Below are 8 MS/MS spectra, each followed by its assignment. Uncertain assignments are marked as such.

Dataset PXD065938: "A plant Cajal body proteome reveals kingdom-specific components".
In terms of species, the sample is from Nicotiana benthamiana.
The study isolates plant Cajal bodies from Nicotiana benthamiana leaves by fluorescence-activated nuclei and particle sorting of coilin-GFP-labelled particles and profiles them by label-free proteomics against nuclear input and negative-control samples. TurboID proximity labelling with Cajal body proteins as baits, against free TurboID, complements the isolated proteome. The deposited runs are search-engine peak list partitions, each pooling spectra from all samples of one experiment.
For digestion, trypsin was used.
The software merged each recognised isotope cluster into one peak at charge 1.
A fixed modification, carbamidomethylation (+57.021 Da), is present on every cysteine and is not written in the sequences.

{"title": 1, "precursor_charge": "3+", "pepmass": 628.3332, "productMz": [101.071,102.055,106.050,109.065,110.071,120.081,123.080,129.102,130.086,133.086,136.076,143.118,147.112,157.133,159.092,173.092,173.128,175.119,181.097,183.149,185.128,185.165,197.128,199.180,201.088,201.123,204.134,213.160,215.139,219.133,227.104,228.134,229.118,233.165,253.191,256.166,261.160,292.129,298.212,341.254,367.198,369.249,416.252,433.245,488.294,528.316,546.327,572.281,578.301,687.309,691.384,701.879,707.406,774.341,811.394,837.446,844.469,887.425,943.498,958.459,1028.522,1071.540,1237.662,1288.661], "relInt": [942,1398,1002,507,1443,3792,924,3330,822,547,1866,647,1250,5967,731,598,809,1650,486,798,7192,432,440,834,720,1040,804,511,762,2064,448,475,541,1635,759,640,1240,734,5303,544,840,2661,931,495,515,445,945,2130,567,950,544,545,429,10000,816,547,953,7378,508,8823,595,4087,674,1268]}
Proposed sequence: unidentified

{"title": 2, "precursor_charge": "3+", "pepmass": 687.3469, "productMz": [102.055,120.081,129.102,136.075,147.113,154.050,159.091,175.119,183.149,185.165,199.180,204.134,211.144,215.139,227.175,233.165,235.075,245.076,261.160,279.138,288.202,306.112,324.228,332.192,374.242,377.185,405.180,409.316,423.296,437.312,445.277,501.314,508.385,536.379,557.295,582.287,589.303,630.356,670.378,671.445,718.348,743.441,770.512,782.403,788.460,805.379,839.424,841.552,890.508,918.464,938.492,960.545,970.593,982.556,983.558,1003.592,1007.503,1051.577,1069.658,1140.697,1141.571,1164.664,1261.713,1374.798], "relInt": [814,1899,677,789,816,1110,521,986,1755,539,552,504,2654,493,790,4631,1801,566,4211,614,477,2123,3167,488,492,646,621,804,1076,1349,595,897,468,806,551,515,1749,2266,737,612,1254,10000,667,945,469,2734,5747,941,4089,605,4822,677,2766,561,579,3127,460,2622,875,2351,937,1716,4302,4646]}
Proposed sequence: IGIASDLLGGDELSEGNAATR as its M+1 isotope
Assignment confidence: 0.90
Modifications: none | Explained intensity: 10% | Cleavages seen: 7 of 20
Explained peaks: y1 at 175.119, y6 at 589.303, y7 at 718.348, y8 at 805.379, y9 at 918.464, b6 at 557.295, b7 at 670.378, b12 at 1141.571, immonium E at 102.055

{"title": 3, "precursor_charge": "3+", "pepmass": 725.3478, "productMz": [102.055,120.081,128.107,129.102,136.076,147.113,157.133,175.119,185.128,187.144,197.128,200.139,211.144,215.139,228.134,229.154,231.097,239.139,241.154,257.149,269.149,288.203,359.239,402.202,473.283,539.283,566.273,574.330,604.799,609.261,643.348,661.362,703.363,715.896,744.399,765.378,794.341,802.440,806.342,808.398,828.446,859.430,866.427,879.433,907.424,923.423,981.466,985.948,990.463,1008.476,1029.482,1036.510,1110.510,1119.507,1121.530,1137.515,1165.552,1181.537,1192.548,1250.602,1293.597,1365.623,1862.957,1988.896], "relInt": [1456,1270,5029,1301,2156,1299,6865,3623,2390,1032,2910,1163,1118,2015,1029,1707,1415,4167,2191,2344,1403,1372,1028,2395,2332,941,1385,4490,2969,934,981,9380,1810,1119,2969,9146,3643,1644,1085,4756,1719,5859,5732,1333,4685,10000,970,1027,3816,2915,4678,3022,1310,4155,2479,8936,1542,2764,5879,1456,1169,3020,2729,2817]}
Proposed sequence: MRLTEFETVALTEECTSR as its M+1 isotope
Assignment confidence: 0.45
Explained peaks: y1 at 175.119, y10 at 1165.552, b7 at 907.424, b8 at 1008.476, b8-H2O at 990.463, immonium E at 102.055, immonium F at 120.081

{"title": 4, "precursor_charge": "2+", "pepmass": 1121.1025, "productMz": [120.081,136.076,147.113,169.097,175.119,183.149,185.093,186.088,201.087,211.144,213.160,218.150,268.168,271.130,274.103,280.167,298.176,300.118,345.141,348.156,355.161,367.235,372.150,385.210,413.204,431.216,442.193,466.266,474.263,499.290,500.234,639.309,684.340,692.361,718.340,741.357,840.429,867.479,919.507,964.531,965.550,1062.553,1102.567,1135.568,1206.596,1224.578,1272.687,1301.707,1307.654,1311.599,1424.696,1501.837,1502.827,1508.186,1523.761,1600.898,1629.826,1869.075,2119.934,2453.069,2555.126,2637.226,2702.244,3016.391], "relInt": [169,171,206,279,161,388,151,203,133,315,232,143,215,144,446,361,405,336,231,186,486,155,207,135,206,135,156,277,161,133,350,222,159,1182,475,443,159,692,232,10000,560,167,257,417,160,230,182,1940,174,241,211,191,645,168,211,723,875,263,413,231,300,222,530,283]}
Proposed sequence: NAGEPAVVSLPLSQIDSLSSVR as its M+2 isotope
Assignment confidence: 0.75
Explained peaks: y1 at 175.119, y12 at 1301.707, y14 at 1501.837, y15 at 1600.898, b2 at 186.088, b4 at 372.150, b7 at 639.309

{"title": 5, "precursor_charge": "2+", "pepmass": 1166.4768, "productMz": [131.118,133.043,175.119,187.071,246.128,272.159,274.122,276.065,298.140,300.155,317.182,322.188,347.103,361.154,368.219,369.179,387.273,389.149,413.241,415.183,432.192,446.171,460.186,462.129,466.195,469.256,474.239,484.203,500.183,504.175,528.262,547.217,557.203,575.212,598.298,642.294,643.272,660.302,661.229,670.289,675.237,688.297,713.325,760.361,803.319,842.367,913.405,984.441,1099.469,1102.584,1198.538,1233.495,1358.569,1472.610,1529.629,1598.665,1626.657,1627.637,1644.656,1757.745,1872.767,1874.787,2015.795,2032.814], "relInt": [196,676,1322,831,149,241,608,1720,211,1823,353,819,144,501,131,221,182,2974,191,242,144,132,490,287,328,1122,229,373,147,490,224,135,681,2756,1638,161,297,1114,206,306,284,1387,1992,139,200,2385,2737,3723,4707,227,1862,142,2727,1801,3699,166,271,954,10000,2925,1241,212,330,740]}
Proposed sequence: GEICDIN(+0.98)GNCVDAAEDEFFR
Assignment confidence: 0.99
Modifications: deamidation on N7 | Explained intensity: 91% | Cleavages seen: 18 of 19
Explained peaks: y1 at 175.119, y2 at 322.188, y3 at 469.256, y4 at 598.298, y5 at 713.325, y6 at 842.367, y7 at 913.405, y8 at 984.441, y9 at 1099.469, y10 at 1198.538, y11 at 1358.569, y12 at 1472.610, y13 at 1529.629, y14 at 1644.656, y15 at 1757.745, y16 at 1872.767, y17 at 2032.814, b2 at 187.071, b3 at 300.155, b4 at 460.186, b5 at 575.212, b6 at 688.297, b7 at 803.319, b11 at 1233.495, y14-H2O at 1626.657, y14-NH3 at 1627.637, b5-H2O at 557.203, b6-H2O at 670.289, a3 at 272.159, a4 at 432.192, a5 at 547.217, a6 at 660.302, int(IC-CO) at 246.128, int(IC) at 274.122, int(CD) at 276.065, int(ICD) at 389.149, int(CVDA) at 446.171, int(CDIN(+0.98)) at 504.175, immonium C(cam) at 133.043

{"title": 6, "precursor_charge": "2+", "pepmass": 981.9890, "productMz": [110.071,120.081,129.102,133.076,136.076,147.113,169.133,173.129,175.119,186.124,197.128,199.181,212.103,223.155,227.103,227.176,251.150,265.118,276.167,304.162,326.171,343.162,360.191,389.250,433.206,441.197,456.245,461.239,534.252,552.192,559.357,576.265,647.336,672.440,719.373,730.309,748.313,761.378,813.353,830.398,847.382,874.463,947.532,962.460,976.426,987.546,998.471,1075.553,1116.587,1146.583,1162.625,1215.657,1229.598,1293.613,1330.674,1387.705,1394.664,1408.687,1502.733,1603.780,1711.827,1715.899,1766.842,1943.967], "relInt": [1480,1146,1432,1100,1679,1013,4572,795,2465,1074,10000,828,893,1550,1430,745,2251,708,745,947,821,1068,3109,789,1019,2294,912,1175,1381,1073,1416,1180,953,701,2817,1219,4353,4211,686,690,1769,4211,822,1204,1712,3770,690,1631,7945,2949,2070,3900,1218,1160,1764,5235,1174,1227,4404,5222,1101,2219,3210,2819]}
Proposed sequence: (+26.02)-VAYTDGDVEIINLTEER
Assignment confidence: 0.80
Explained peaks: y1 at 175.119, y2 at 304.162, y3 at 433.206, y4 at 534.252, y5 at 647.336, y6 at 761.378, y7 at 874.463, y8 at 987.546, y9 at 1116.587, y10 at 1215.657, y11 at 1330.674, y12 at 1387.705, y13 at 1502.733, y14 at 1603.780, y15 at 1766.842, b2 at 197.128, b3 at 360.191, b4 at 461.239, b5 at 576.265, b7 at 748.313, b8 at 847.382, b9 at 976.426, b7-H2O at 730.309, a2 at 169.133, int(II-CO) at 199.181, int(II) at 227.176, int(YT) at 265.118, immonium Y at 136.076

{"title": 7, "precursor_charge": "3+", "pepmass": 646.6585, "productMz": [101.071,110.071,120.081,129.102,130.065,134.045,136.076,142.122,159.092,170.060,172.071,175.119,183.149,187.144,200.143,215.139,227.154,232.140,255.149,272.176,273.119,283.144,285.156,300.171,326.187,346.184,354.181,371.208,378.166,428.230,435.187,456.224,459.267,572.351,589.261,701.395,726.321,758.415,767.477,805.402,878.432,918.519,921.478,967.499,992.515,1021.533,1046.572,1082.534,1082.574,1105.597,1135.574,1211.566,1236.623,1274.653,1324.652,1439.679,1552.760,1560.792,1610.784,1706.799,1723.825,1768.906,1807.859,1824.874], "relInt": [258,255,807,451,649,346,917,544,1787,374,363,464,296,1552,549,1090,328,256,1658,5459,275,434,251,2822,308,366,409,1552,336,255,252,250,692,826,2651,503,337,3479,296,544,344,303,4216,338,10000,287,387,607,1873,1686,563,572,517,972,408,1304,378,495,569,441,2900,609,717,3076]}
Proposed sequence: ITNGLDLEDKLHPGGPFD
Assignment confidence: 0.99
Modifications: none | Explained intensity: 29% | Cleavages seen: 14 of 17
Explained peaks: y1 at 134.045, y3 at 378.166, y4 at 435.187, y6 at 589.261, y7 at 726.321, y9 at 967.499, y10 at 1082.534, y11 at 1211.566, y12 at 1324.652, y13 at 1439.679, y14 at 1552.760, y15++ at 805.402, y16 at 1723.825, y17 at 1824.874, b2 at 215.139, b15 at 1560.792, y16-NH3 at 1706.799, y17-NH3 at 1807.859, a2 at 187.144, int(TNG) at 273.119, int(NGL) at 285.156, int(PGGPF) at 456.224, immonium H at 110.071, immonium F at 120.081

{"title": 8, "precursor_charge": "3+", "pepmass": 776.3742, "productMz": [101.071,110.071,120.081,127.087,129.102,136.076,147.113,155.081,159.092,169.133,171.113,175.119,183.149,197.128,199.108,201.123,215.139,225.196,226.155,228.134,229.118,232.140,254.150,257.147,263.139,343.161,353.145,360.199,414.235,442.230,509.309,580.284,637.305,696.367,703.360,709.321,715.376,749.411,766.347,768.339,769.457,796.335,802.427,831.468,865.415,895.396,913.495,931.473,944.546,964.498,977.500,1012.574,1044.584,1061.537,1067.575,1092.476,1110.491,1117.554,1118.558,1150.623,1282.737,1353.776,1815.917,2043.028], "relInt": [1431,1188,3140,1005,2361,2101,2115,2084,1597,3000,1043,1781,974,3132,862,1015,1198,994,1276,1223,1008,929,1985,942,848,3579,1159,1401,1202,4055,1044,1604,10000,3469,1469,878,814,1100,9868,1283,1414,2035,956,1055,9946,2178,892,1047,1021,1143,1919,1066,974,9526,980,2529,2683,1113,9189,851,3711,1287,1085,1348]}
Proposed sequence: WACDM(+15.99)LVQSVGPVVEGGYGAGR as its M+3 isotope
Assignment confidence: 0.75
Other candidates: W(+15.99)ACDMLVQSVGPVVEGGYGAGR as its M+3 isotope 0.10
Explained peaks, taking the likeliest candidate: y1 at 175.119, y2 at 232.140, y4 at 360.199, y6 at 580.284, y7 at 637.305, y8 at 766.347, y9 at 865.415, y11 at 1061.537, y12 at 1118.558, int(GP-CO) at 127.087, int(GP) at 155.081, int(PV-CO) at 169.133, int(PV) at 197.128, int(VE-CO) at 201.123, int(VQ) at 228.134, int(VE) at 229.118, int(VGP) at 254.150, int(VEGG) at 343.161, int(VQSV) at 414.235, immonium Q at 101.071, immonium Y at 136.076, immonium W at 159.092